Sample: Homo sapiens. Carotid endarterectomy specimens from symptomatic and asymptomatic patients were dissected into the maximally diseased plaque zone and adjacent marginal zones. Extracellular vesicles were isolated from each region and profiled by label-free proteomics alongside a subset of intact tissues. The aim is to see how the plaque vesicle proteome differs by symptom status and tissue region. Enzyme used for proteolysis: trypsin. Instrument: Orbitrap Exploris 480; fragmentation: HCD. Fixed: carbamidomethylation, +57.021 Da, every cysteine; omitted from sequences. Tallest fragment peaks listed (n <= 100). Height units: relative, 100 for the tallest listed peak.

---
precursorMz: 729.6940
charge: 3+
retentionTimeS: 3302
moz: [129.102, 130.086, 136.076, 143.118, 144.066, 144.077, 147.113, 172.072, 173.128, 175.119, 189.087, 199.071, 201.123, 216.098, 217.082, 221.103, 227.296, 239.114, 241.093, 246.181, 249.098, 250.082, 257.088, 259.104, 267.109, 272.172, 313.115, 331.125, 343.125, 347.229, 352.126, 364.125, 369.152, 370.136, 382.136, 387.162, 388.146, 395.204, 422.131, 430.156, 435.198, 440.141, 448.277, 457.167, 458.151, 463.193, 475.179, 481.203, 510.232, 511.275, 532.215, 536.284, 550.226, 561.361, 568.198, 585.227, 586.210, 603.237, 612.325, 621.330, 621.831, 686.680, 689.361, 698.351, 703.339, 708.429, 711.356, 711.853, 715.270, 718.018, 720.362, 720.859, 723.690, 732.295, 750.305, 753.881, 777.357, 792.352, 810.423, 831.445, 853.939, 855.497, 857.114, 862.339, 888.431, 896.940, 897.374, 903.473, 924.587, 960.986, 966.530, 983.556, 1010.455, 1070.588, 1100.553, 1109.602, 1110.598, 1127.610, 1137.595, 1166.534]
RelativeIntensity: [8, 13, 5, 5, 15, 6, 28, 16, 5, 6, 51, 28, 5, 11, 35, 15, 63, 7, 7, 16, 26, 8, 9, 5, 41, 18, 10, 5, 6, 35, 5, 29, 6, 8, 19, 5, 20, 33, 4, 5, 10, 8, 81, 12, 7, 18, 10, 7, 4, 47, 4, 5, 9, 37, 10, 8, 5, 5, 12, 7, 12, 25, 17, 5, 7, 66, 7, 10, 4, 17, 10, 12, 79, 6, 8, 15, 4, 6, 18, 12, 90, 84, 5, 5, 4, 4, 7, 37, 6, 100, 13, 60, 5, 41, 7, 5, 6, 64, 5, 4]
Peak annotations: y(1) = 175.119, y(3) = 395.204, y(4) = 510.232, y(8)++ = 511.275, y(11)++ = 689.361, y(12)++ = 753.881, y(13)++ = 810.423, y(14)++ = 853.939, y(15)++ = 903.473, y(16)++ = 960.986, y(17)+++ = 686.680, b(2) = 267.109, b(3) = 382.136, b(4) = 481.203, b(10) = 1166.534, b(15)++ = 896.940, b(2)-H2O = 249.098, b(3)-H2O = 364.125, b(4)-H2O = 463.193, b(5)-H2O = 550.226, b(7)-H2O = 792.352, b(15)-NH3++ = 888.431, a(2) = 239.114, parent-H2O+++ = 723.690, Imm-Y = 136.076
Candidate sequences:
  EHDVSLEIQDLRLEDYGR - very high, 99%
PTMs: none
Molecular formula: C93H147N27O34
Theoretical neutral mass: 2186.0604 Da
Matched intensity: 35%
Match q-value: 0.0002
Organism: Homo sapiens
Precursor neutral mass: 2186.060 Da
Apparently also in the isolation window: DTNGSQFFITTVK, charge 2, m/z 729.37; its peaks: y(1) = 147.113, b(2) = 217.082, y(2) = 246.181, b(3) = 331.125, y(3) = 347.229, b(4) = 388.146, y(4) = 448.277, b(5) = 475.179, y(5) = 561.361, b(6) = 603.237, y(6) = 708.429, b(7) = 750.305, y(7) = 855.497, b(8) = 897.374, y(8) = 983.556, b(9) = 1010.455, y(9) = 1070.588, y(10) = 1127.610